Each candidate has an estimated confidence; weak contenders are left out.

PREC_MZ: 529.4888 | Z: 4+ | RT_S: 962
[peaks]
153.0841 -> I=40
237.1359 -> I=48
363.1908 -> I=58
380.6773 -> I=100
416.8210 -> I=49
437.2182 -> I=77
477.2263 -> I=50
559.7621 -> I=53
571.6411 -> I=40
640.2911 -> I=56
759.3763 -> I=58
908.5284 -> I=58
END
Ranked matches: {"VHNNSAHIMNNENYNTDK": "90%"}
Modifications: none
Elemental formula: C86H131N29O32S
Matched intensity: 64%
Bonds covered: 7 of 17
Order taken from the database: V1-H2, N3-H7, M9-N10, N11-N13, T16-K18
Fragment ions:
b(7)++: 380.6773
b(8)++: 437.2182
y(3)+: 363.1908
y(5)+: 640.2911
b(10)++: 559.7621
y(4)+: 477.2263
b(2)+: 237.1359

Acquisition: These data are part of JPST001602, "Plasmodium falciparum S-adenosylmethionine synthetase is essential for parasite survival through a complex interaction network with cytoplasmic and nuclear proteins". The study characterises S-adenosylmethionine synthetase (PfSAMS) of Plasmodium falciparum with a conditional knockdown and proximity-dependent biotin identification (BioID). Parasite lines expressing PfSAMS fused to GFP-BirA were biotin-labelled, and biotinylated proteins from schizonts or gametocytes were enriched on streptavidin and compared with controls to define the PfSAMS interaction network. Sample details: organism: Plasmodium falciparum; strain: NF54; extract: streptavidin pull-down of biotinylated proteins; method: nanoLC-MS/MS Orbitrap Exploris 480 DDA positive mode. Cleaved with trypsin. Note that fragmentation was by HCD.